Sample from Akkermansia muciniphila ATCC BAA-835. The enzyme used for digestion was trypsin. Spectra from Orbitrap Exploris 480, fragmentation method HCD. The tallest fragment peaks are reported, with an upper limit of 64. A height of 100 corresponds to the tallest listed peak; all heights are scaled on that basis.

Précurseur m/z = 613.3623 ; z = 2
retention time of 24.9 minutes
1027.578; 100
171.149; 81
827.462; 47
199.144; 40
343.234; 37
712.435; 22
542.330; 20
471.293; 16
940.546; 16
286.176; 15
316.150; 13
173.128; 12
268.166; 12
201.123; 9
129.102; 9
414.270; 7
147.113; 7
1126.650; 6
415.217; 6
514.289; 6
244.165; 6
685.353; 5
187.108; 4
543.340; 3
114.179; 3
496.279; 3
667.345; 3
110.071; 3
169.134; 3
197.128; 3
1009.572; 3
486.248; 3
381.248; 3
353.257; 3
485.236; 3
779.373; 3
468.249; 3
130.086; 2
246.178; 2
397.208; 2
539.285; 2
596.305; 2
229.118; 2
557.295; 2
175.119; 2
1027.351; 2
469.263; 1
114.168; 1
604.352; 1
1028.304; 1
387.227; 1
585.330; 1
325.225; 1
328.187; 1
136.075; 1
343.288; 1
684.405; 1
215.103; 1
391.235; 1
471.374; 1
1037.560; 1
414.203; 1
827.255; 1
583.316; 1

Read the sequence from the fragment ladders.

Since the precursor at m/z 613.3623 has charge 2+, its neutral mass is 1224.710 Da.

Reading from the C-terminal end, the y series starts at water plus a proton (19.018):
y1 147.113: +128.095 = K
y2 246.178: +99.065 = V
y3 343.234: +97.056 = P
y4 414.270: +71.036 = A
y5 471.293: +57.023 = G
y6 542.330: +71.037 = A
y8 712.435: +170.105 = a gap that could be A + V, or G + L/I
y9 827.462: +115.027 = D
y10 940.546: +113.084 = L/I
y11 1027.578: +87.032 = S
y12 1126.650: +99.072 = V
MH+ exceeds the last y ion by 99.07, corresponding to V

The b series is read from the N-terminus and starts from a proton (1.007):
b2 199.144: +198.137 = tentatively V + V
b3 286.176: +87.032 = S
b5 514.289: +228.113 = a gap that could be D + L/I, or E + V, or M + P

These singly charged ions give only part of the sequence: VVSLD(170.105 Da)AGAPVK. I and L are not distinguished.

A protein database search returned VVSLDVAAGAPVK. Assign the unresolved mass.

Gap 170.105 -> VA (170.106)
Peptide mass: 1224.708 Da (calculated).

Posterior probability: 0.99
Annotated peaks:
- y1-18, 129.102
- y1-17, 130.086
- y1, 147.113
- internal PV-28, 169.134
- a2, 171.149
- internal SL-28, 173.128
- internal VS, 187.108
- internal PV, 197.128
- b2, 199.144
- internal SL, 201.123
- internal DV, 215.103
- internal LD, 229.118
- y2, 246.178
- b3-18, 268.166
- b3, 286.176
- internal SLD, 316.150
- y3-18, 325.225
- internal LDV, 328.187
- y3, 343.234
- b4-18, 381.248
- y4, 414.270
- internal VSLD, 415.217
- y5, 471.293
- b5-18, 496.279
- b5, 514.289
- y6, 542.330
- prec-18(2+), 604.352
- y8, 712.435
- y9, 827.462
- y10, 940.546
- y11-18, 1009.572
- y11, 1027.578
- y12, 1126.650